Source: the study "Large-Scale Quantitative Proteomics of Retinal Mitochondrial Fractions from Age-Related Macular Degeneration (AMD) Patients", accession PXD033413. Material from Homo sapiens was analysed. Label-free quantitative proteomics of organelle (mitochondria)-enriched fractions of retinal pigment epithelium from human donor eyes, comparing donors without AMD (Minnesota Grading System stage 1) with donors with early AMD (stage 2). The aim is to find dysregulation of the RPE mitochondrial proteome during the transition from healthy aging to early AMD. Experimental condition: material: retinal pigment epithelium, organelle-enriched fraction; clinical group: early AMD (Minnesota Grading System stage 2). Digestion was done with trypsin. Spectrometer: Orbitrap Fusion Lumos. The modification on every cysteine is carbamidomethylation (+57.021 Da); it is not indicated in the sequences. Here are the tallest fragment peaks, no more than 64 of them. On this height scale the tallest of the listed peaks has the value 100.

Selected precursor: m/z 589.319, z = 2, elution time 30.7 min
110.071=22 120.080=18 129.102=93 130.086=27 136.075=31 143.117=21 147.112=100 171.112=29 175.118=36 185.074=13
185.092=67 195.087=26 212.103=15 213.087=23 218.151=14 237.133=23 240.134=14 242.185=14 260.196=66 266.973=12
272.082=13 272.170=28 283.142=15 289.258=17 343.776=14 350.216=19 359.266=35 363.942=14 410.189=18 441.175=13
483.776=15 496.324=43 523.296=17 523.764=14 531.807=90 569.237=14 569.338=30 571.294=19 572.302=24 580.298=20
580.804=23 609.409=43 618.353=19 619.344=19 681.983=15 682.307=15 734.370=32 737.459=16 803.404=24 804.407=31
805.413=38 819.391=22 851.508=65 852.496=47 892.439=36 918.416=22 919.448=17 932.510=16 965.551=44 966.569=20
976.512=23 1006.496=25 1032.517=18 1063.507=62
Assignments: 147.112 (y1+), 129.102 (y1-H2O+), 531.807 (y9++), 185.092 (a2+), 260.196 (y2+), 851.508 (y7+), 965.551 (y8+), 496.324 (y4+), 609.409 (y5+), 359.266 (y3+), 130.086 (y1-NH3+), 213.087 (b2+), 237.133 (int(HV)), 580.804 (precursor-NH3++), 110.071 (imm(H)), 350.216 (int(LHV)), 410.189 (b7++), 523.296 (y9-NH3++), 737.459 (y6+), 212.103 (int(PN)), 682.307 (b6+), 242.185 (y2-H2O+), 569.237 (b5+), 441.175 (b4+)
Match: DPNNQLHVIK
Posterior probability: 99%
Other contenders: none in contention
Formula: C51H84N16O16; Theoretical neutral mass: 1176.6251 Da; Matched intensity: 49%; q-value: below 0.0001; Source protein: Trafficking protein particle complex subunit 8 (TRAPPC8, Q9Y2L5); Residues: 57-66; Protein's organism: Homo sapiens; Neutral mass: 1176.623 Da; Residues whose order the peaks leave open: none